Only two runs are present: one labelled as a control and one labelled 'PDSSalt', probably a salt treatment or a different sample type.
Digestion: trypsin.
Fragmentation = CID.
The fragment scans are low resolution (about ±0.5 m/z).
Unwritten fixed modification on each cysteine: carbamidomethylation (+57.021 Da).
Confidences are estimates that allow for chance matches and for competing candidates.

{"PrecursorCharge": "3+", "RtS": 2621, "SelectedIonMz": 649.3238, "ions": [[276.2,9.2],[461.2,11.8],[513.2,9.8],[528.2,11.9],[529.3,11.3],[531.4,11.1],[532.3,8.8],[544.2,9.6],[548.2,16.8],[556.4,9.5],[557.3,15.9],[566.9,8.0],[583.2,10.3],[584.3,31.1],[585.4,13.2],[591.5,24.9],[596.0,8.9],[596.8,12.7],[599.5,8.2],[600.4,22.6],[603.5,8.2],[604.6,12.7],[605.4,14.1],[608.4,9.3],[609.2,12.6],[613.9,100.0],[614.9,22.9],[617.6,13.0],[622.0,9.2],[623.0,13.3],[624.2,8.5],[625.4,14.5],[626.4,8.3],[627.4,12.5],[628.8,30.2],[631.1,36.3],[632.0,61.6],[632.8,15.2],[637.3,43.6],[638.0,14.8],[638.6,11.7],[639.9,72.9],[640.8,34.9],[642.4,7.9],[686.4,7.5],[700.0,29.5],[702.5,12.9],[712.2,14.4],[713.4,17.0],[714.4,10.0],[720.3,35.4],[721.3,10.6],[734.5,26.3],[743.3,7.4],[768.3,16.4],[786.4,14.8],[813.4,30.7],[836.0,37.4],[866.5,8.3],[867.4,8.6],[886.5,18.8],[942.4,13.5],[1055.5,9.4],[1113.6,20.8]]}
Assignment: VASNQGEELGQIATSNATR
How sure: 90%
Lower-ranked matches: none close
Theoretical neutral mass: 1944.9501 Da
Precursor mass error: -0.3 ppm
Intensity explained: 32%
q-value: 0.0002
Measured neutral mass: 1944.950 Da
Stretches of unproven order: V1-E7, E8-Q11, A13-T14, N16-A17
Peak labels:
613.9 → b12 2+
836.0 → b17 2+
631.1 → y12 2+
720.3 → y7
700.0 → b14 2+
734.5 → b15-H2O 2+
1113.6 → b11
886.5 → b18 2+
548.2 → y5
557.3 → b6 or b11 2+
461.2 → y4
721.3 → y7 M+1
276.2 → y2
686.4 → b7
743.3 → b15 2+